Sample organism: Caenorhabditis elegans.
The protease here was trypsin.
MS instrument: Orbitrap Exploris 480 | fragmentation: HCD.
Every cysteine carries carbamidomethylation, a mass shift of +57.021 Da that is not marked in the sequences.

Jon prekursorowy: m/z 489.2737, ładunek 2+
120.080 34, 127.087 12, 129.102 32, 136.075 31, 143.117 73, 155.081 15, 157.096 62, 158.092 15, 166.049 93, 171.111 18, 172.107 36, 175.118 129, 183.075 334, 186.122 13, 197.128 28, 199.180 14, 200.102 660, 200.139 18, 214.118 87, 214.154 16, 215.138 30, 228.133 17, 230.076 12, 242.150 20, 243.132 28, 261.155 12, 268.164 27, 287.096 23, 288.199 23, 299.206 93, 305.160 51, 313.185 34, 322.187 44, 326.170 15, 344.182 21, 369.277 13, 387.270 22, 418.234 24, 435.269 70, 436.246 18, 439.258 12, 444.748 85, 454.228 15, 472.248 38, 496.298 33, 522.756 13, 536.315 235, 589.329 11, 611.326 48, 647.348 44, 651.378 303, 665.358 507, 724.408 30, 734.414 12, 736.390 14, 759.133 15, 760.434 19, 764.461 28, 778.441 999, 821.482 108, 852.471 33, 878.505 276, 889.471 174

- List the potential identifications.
  AQIETLFR, probability 0.99

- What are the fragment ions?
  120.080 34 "imm(F)", 127.087 12 "unknown", 129.102 32 "unknown", 136.075 31 "unknown", 143.117 73 "unknown", 155.081 15 "unknown", 157.096 62 "unknown", 158.092 15 "y1-NH3", 166.049 93 "unknown", 171.111 18 "unknown", 172.107 36 "a2", 175.118 129 "y1", 183.075 334 "b2-NH3", 186.122 13 "unknown", 197.128 28 "TL-H2O internal", 199.180 14 "unknown", 200.102 660 "b2", 200.139 18 "unknown", 214.118 87 "unknown", 214.154 16 "QI-CO internal", 215.138 30 "TL internal", 228.133 17 "unknown", 230.076 12 "unknown", 242.150 20 "QI internal", 243.132 28 "IE internal", 261.155 12 "unknown", 268.164 27 "unknown", 287.096 23 "unknown", 288.199 23 "unknown", 299.206 93 "unknown", 305.160 51 "y2-NH3", 313.185 34 "b3", 322.187 44 "y2", 326.170 15 "IET-H2O internal", 344.182 21 "IET internal", 369.277 13 "unknown", 387.270 22 "unknown", 418.234 24 "unknown", 435.269 70 "y3", 436.246 18 "unknown", 439.258 12 "unknown", 444.748 85 "y7-H2O++", 454.228 15 "unknown", 472.248 38 "unknown", 496.298 33 "unknown", 522.756 13 "unknown", 536.315 235 "y4", 589.329 11 "unknown", 611.326 48 "unknown", 647.348 44 "y5-H2O", 651.378 303 "unknown", 665.358 507 "y5", 724.408 30 "unknown", 734.414 12 "unknown", 736.390 14 "unknown", 759.133 15 "unknown", 760.434 19 "y6-H2O", 764.461 28 "unknown", 778.441 999 "y6", 821.482 108 "unknown", 852.471 33 "unknown", 878.505 276 "unknown", 889.471 174 "y7-NH3"

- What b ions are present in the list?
  b2 and b3.